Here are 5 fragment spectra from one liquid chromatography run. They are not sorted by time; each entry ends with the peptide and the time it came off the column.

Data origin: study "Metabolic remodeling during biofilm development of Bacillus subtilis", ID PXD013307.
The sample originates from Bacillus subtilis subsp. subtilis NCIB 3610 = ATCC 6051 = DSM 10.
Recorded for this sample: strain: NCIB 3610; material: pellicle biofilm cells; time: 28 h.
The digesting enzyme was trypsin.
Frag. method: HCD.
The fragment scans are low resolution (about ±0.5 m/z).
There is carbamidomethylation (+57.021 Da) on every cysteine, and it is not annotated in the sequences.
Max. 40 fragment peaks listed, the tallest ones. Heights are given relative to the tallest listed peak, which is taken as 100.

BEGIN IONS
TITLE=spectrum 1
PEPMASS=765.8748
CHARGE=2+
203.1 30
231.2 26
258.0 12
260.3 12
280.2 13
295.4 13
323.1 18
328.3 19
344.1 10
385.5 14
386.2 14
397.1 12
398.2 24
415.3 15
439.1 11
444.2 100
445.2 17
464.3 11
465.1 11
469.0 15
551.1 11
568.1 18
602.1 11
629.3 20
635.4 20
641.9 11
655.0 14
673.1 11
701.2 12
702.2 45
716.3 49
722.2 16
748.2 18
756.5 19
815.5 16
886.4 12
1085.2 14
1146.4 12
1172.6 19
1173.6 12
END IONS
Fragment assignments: 260.3 y2+; 444.2 y4+; 629.3 y6+; 815.5 y8+; 886.4 y9+; 1172.6 y12+; 231.2 b2+; 398.2 b4-H2O+; 203.1 a2+; 716.3 b7+ or y7+; 445.2 y4+ iso1; 1173.6 y12+ iso1
Best hit: TEQGNDAVSGQPSIK 99%
RT: 22.2 min

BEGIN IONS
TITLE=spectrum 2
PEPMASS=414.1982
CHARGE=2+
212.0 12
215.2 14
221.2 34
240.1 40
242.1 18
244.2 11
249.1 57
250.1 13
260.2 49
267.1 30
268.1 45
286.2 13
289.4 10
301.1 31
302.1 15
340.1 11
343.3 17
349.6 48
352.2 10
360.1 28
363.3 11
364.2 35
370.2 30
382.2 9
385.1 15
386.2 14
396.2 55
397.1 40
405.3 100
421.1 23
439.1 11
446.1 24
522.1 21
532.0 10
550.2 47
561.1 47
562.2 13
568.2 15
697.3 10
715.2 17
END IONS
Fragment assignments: 260.2 y2+; 561.1 y5+; 349.6 y6++; 267.1 b2+; 382.2 b3+; 439.1 b4+; 568.2 b5+; 242.1 y2-H2O+; 249.1 b2-H2O+; 364.2 b3-H2O+; 421.1 b4-H2O+; 550.2 b5-H2O+; 405.3 parent-H2O++; 562.2 y5+ iso1
Best hit: EHDGELK 99%
RT: 15.1 min

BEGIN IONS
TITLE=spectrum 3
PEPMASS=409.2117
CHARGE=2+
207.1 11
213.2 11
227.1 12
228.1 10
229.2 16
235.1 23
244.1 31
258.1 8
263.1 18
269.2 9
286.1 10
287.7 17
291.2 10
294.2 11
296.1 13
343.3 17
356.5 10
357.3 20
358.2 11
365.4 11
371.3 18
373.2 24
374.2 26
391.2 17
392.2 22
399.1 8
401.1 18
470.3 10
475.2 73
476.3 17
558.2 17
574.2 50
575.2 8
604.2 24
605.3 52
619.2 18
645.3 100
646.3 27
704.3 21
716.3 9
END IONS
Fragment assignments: 475.2 y4+; 574.2 y5+; 287.7 y5++; 645.3 y6+; 716.3 y7+; 244.1 b3+; 343.3 b4+; 476.3 y4+ iso1; 575.2 y5+ iso1; 646.3 y6+ iso1
Best hit: TAAVGNER 98%
RT: 15.3 min

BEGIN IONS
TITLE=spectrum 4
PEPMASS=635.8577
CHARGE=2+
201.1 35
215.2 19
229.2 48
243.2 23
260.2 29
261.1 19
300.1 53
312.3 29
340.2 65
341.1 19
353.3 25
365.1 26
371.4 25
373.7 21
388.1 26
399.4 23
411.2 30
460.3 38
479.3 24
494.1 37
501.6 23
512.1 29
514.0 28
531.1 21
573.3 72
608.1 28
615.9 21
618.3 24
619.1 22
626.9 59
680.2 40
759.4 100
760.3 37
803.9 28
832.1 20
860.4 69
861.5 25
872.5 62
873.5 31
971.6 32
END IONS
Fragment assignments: 260.2 y2+; 460.3 y4+; 573.3 y5+; 759.4 y6+; 860.4 y7+; 340.2 b3+; 411.2 b4+; 512.1 b5+; 371.4 y6-H2O++; 494.1 b5-H2O+; 680.2 b6-H2O+; 312.3 a3+; 626.9 parent-H2O++; 760.3 y6+ iso1; 861.5 y7+ iso1
Best hit: (pyro)-QDLATWLSLLK 99%
RT: 75.9 min

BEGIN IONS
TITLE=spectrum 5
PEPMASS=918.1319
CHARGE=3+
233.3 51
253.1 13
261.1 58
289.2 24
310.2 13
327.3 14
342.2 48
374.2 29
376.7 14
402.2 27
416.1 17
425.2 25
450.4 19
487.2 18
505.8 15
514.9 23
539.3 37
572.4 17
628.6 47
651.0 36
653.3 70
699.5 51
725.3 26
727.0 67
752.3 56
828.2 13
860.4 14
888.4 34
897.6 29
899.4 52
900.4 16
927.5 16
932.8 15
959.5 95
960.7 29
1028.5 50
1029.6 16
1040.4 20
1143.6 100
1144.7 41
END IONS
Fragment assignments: 289.2 y2+; 402.2 y3+; 539.3 y4+; 653.3 y5+; 327.3 y5++; 752.3 y6+; 376.7 y6++; 899.4 y7+; 450.4 y7++; 1028.5 y8+; 514.9 y8++; 1143.6 y9+; 572.4 y9++; 727.0 y12++; 897.6 y15++; 932.8 y16++; 261.1 b2+; 374.2 b3+; 725.3 b6+; 888.4 b7+; 959.5 b8+; 651.0 b11++; 699.5 b12++; 927.5 b16++; 233.3 a2+; 860.4 a7+ or b22+++; 900.4 y7+ iso1; 960.7 b8+ iso1; 1029.6 y8+ iso1; 1144.7 y9+ iso1
Best hit: FLLVDHYAPEDPVLDEFVNHLNR 99%
RT: 57.4 min